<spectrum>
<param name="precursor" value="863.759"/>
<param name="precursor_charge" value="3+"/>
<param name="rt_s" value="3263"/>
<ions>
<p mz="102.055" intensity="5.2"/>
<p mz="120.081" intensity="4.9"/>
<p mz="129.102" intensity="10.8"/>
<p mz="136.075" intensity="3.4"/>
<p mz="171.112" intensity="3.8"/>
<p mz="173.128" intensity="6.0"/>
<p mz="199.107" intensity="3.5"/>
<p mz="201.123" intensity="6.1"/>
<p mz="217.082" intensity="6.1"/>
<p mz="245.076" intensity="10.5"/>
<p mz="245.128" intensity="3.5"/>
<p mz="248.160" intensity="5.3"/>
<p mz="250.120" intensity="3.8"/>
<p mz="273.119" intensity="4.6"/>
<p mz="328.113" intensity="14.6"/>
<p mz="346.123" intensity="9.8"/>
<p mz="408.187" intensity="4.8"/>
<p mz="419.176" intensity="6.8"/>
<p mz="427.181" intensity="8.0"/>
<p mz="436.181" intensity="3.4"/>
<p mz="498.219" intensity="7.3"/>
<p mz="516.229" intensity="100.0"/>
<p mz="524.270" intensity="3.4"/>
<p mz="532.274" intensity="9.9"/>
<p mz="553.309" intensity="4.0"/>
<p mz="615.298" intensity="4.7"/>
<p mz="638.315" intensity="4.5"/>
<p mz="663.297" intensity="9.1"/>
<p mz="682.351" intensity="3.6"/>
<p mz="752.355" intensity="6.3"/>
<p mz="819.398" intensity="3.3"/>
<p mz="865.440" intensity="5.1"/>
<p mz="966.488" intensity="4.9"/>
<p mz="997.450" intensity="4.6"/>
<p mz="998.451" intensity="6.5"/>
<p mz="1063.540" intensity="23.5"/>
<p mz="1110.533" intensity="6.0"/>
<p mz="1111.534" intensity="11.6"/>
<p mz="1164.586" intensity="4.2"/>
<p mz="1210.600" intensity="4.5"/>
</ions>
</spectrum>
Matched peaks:
* 248.160 = y2 +TK
* 524.270 = y4 +FE
* 638.315 = y5 +N
* 752.355 = y6 +N
* 865.440 = y7 +L
* 966.488 = y8 +T
* 1063.540 = y9 +P
* 532.274 = y9²⁺
* 1164.586 = y10 +T
* 245.076 = b2 +N(deam)E
* 346.123 = b3 +T
* 516.229 = b5 +VA
* 615.298 = b6 +V
* 129.102 = y1-H2O
* 328.113 = b3-H2O
* 427.181 = b4-H2O
* 498.219 = b5-H2O
* 217.082 = a2
* 171.112 = internal VA
* 173.128 = internal TV-CO
* 199.107 = internal TP
* 201.123 = internal TV
* 102.055 = imm(E)
* 120.081 = imm(F)
Plausible peptides: {"N(deam)ETVAVKPAANAEETPTLNNFETK": "almost certain"}
Modified residues: deamidation on N1; Formula: C111H177N29O42; Calculated mass: 2588.2606 Da; Bond coverage: 12 of 23; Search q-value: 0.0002; Taxon: Drosophila melanogaster; Order not fixed by the main ion series: N1-E2, V4-A5, K7-E14, F21-E22, T23-K24

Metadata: Species sampled: Drosophila melanogaster. Proteins were subjected to digestion with trypsin. For these measurements the instrument was Q Exactive and fragmentation was done by HCD.